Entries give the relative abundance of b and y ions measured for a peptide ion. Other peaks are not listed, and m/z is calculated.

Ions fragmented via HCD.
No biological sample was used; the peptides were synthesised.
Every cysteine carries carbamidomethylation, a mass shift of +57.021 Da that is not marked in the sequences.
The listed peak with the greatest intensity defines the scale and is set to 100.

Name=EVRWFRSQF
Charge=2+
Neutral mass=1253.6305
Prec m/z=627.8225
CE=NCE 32
166.086 <12>[y1] 229.118 <4>[b2]
385.219 <9>[b3] 437.738 <11>[b6++]
481.254 <5>[b7++] 513.767 <3>[y7++]
537.278 <8>[y4] 545.283 <17>[b8++]
563.301 <100>[y8++] 571.299 <3>[b4]
684.346 <13>[y5] 718.367 <6>[b5]
870.426 <27>[y6]
$$$$

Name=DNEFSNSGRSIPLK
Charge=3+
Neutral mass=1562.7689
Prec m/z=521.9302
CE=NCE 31
147.113 <17>[y1] 230.077 <23>[b2]
260.197 <3>[y2] 357.250 <22>[y3]
359.120 <7>[b3] 385.748 <1>[y7++]
429.264 <8>[y8++] 486.285 <18>[y9++]
529.801 <100>[y10++] 603.336 <64>[y11++]
667.857 <42>[y12++] 724.878 <1>[y13++]
770.488 <2>[y7] 857.520 <3>[y8]
971.563 <2>[y9] 1058.595 <4>[y10]
$$$$

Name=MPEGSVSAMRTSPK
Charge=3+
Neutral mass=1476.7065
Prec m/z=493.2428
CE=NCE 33
147.113 <9>[y1] 229.101 <5>[b2]
244.166 <35>[y2] 331.198 <4>[y3]
358.143 <9>[b3] 360.197 <1>[y6++]
395.716 <2>[y7++] 432.245 <4>[y4]
439.232 <17>[y8++] 488.766 <12>[y9++]
502.197 <2>[b5] 532.282 <12>[y10++]
560.793 <100>[y11++] 588.346 <7>[y5]
617.781 <2>[b12++] 625.314 <88>[y12++]
666.308 <2>[b13++] 673.840 <98>[y13++]
719.387 <13>[y6] 790.424 <19>[y7]
877.456 <63>[y8] 976.524 <12>[y9]
1063.556 <6>[y10] 1120.578 <25>[y11]
1249.620 <9>[y12]
$$$$

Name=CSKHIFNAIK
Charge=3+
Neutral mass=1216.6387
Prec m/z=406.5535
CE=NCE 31
147.113 <100>[y1] 248.070 <5>[b2]
257.116 <12>[b4++] 260.197 <26>[y2]
331.234 <19>[y3] 376.165 <6>[b3]
387.192 <4>[b6++] 421.748 <13>[y7++]
444.213 <27>[b7++] 445.277 <31>[y4]
479.732 <40>[b8++] 513.224 <25>[b4]
529.311 <4>[y9++] 592.345 <80>[y5]
626.308 <22>[b5] 705.429 <13>[y6]
773.376 <6>[b6] 842.488 <5>[y7]
958.456 <13>[b8]
$$$$

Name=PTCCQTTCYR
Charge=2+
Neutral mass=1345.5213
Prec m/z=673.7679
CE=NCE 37
175.119 <35>[y1] 199.108 <30>[b2]
338.182 <17>[y2] 359.138 <9>[b3]
498.213 <24>[y3] 519.169 <2>[b4]
574.718 <2>[y8++] 599.261 <42>[y4]
700.308 <76>[y5] 828.367 <66>[y6]
988.398 <99>[y7] 1148.428 <100>[y8]
1249.476 <79>[y9]
$$$$

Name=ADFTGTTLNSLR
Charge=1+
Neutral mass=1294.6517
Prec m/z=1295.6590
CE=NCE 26
175.119 <11>[y1] 288.203 <2>[y2]
375.235 <3>[y3] 489.278 <2>[y4]
602.362 <2>[y5] 694.304 <2>[b7]
703.410 <1>[y6] 807.388 <2>[b8]
861.479 <2>[y8] 921.431 <3>[b9]
1109.595 <100>[y10] 1121.547 <2>[b11]
$$$$

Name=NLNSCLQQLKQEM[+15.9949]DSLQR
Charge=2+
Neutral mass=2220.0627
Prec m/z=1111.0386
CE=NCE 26
175.119 <18>[y1] 228.134 <5>[b2]
503.294 <100>[y4] 618.321 <5>[y5]
765.356 <20>[y6] 816.922 <6>[y13++]
830.383 <18>[b7] 894.399 <27>[y7]
896.938 <14>[y14++] 940.454 <23>[y15++]
958.441 <19>[b8] 997.475 <42>[y16++]
1022.457 <61>[y8] 1054.017 <7>[y17++]
1071.525 <20>[b9] 1150.552 <44>[y9]
1199.620 <17>[b10] 1263.636 <24>[y10]
1391.695 <17>[y11] 1718.784 <9>[b14]
$$$$

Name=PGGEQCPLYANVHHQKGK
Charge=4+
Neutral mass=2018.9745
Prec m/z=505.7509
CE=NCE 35
147.113 <12>[y1] 155.081 <14>[b2]
204.134 <11>[y2] 212.103 <8>[b3]
332.229 <8>[y3] 341.146 <15>[b4]
367.706 <4>[y6++] 394.544 <3>[y10+++]
417.241 <3>[y7++] 460.288 <6>[y4]
464.590 <16>[y12+++] 469.204 <13>[b5]
474.262 <16>[y8++] 509.781 <40>[y9++]
591.312 <100>[y10++] 597.347 <15>[y5]
606.290 <5>[b16+++] 629.235 <23>[b6]
647.854 <20>[y11++] 696.381 <35>[y12++]
712.325 <5>[b13++] 726.288 <6>[b7]
734.406 <15>[y6] 776.396 <4>[y13++]
839.372 <5>[b8] 947.517 <4>[y8]
1018.554 <5>[y9] 1181.617 <3>[y10]
$$$$

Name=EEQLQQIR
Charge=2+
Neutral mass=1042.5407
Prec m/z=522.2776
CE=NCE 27
175.119 <31>[y1] 259.092 <10>[b2]
272.664 <2>[y4++] 288.203 <22>[y2]
329.206 <3>[y5++] 387.151 <13>[b3]
393.235 <8>[y6++] 416.262 <54>[y3]
457.756 <2>[y7++] 500.235 <3>[b4]
544.320 <100>[y4] 628.294 <1>[b5]
657.404 <62>[y5] 756.352 <1>[b6]
785.463 <39>[y6] 914.505 <2>[y7]
$$$$

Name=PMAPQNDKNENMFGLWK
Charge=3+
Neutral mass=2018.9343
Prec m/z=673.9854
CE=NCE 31
147.113 <13>[y1] 229.101 <63>[b2]
300.138 <44>[b3] 333.192 <29>[y2]
446.276 <4>[y3] 498.732 <1>[b9++]
503.298 <16>[y4] 563.253 <2>[b10++]
633.819 <4>[y10++] 639.292 <1>[b6]
650.366 <13>[y5] 691.332 <1>[y11++]
748.354 <8>[y12++] 754.319 <6>[b7]
781.407 <8>[y6] 787.840 <4>[b14++]
812.383 <9>[y13++] 844.382 <6>[b15++]
860.909 <100>[y14++] 895.449 <10>[y7]
896.428 <61>[y15++] 937.422 <2>[b16++]
961.948 <24>[y16++] 1024.492 <8>[y8]
1138.535 <12>[y9] 1266.630 <6>[y10]
1381.657 <2>[y11] 1495.700 <4>[y12]
$$$$

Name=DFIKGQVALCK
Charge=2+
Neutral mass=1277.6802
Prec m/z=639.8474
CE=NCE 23
147.113 <38>[y1] 263.103 <57>[b2]
307.143 <33>[y2] 376.187 <24>[b3]
420.228 <12>[y3] 430.237 <9>[b8++]
452.258 <38>[y8++] 491.265 <21>[y4]
508.800 <41>[y9++] 582.334 <67>[y10++]
775.413 <100>[y7] 788.430 <14>[b7]
859.467 <9>[b8] 903.508 <48>[y8]
972.551 <18>[b9]
$$$$

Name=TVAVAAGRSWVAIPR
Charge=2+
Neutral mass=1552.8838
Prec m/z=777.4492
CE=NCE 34
175.119 <35>[y1] 201.123 <53>[b2]
272.160 <100>[b3] 371.229 <19>[b4]
385.256 <8>[y3] 442.266 <4>[b5]
456.293 <16>[y4] 500.272 <7>[b10++]
521.301 <4>[y9++] 549.806 <5>[b11++]
555.361 <9>[y5] 556.820 <5>[y10++]
585.325 <4>[b12++] 592.338 <9>[y11++]
641.867 <7>[b13++] 641.873 <7>[y12++]
677.391 <12>[y13++] 726.426 <11>[b8]
726.925 <8>[y14++] 741.441 <10>[y6]
813.458 <5>[b9] 828.473 <26>[y7]
999.537 <10>[b10] 1041.595 <3>[y9]
1098.605 <7>[b11] 1112.632 <3>[y10]
1169.643 <36>[b12] 1183.669 <4>[y11]
1282.727 <42>[b13] 1282.738 <42>[y12]
1379.779 <5>[b14]
$$$$